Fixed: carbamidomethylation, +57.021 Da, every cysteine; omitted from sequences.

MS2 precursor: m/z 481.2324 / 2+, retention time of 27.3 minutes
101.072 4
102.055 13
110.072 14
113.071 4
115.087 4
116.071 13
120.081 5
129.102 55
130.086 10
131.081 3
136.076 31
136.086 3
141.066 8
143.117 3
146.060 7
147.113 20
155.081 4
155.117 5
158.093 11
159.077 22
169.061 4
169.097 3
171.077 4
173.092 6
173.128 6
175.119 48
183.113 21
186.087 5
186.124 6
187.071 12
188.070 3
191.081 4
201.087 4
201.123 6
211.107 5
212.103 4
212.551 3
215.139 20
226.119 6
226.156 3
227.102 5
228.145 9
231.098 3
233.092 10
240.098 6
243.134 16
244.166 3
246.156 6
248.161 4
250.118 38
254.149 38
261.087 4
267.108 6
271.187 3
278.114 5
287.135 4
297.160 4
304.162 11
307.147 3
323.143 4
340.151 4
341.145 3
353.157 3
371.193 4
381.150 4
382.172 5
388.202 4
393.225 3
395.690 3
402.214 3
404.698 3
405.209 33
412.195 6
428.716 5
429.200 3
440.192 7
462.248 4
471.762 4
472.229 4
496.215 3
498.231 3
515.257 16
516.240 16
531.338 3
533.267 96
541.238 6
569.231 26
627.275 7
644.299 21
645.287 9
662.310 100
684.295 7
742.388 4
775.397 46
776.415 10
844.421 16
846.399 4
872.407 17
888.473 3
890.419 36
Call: AS[+27.9949]LEQTER - 55%; or [+27.9949]-ASLEQTER - 30%
Observed mass: 960.450 Da
Interpreted peaks for the leading candidate:
* 175.119 = y1
* 304.162 = y2
* 405.209 = y3
* 533.267 = y4
* 662.310 = y5
* 775.397 = y6
* 388.202 = y6 2+
* 890.419 = y7
* 187.071 = b2
* 429.200 = b4
* 158.093 = y1-NH3
* 287.135 = y2-NH3
* 515.257 = y4-H2O
* 516.240 = y4-NH3
* 644.299 = y5-H2O
* 645.287 = y5-NH3
* 323.143 = y5-NH3 2+
* 872.407 = y7-H2O
* 169.061 = b2-H2O
* 159.077 = a2
* 472.229 = precursor-H2O 2+
* 215.139 = internal-LE-CO
* 231.098 = internal-TE
* 243.134 = internal-LE
* 371.193 = internal-LEQ
* 101.072 = Imm-Q
* 102.055 = Imm-E

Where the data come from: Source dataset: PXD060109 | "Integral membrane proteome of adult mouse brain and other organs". Derived from Mus musculus. The sample: genotype: wild type; material: skeletal muscle; extract: integral membrane fraction (carbonate-extracted); time: adult. Proteolysis was carried out with trypsin.